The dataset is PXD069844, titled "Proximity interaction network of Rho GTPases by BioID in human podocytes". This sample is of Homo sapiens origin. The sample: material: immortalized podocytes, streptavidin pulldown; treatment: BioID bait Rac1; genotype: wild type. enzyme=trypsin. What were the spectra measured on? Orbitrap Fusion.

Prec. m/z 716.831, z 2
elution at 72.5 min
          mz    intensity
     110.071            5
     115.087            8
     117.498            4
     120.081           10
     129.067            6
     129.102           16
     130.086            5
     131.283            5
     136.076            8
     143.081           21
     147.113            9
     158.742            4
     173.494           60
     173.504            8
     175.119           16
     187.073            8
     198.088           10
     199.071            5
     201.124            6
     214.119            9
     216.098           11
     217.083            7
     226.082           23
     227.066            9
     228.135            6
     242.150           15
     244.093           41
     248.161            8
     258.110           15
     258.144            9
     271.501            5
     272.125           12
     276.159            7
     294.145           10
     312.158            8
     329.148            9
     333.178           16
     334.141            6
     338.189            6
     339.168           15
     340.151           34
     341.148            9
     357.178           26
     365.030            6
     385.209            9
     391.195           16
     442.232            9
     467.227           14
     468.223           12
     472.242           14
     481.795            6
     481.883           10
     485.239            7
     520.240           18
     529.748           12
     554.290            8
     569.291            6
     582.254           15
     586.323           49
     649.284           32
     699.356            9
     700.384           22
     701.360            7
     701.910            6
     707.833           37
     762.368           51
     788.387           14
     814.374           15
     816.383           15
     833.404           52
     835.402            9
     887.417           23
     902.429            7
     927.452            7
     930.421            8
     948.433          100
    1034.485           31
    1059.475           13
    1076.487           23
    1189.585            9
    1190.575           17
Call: QDLQN(+0.98)ALEESER
Confidence: 99%
Could also be: none found
Molecular formula: C57H93N17O26 | Intensity explained: 51% | Backbone bonds with an ion: 9 of 11 | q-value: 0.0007 | Precursor neutral mass: 1431.647 Da
Annotation: y1 +R 175.119 | y3 +SE 391.195 | y4 +E 520.240 | y5 +E 649.284 | y6 +L 762.368 | y7 +A 833.404 | y8 +N(+0.98) 948.433 | y9 +Q 1076.487 | y10 +L 1189.585 | b2 +QD 244.093 | b3 +L 357.178 | b4 +Q 485.239 | y7-NH3 816.383 | y8-H2O 930.421 | y9-NH3 1059.475 | y9-H2O++ 529.748 | b2-H2O 226.082 | b2-NH3 227.066 | b3-H2O 339.168 | b3-NH3 340.151 | b4-H2O 467.227 | b5-H2O 582.254 | a2 216.098 | prec-H2O++ 707.833 | N(+0.98)A internal 187.073 | ES-H2O internal 199.071 | ES internal 217.083 | LQ internal 242.150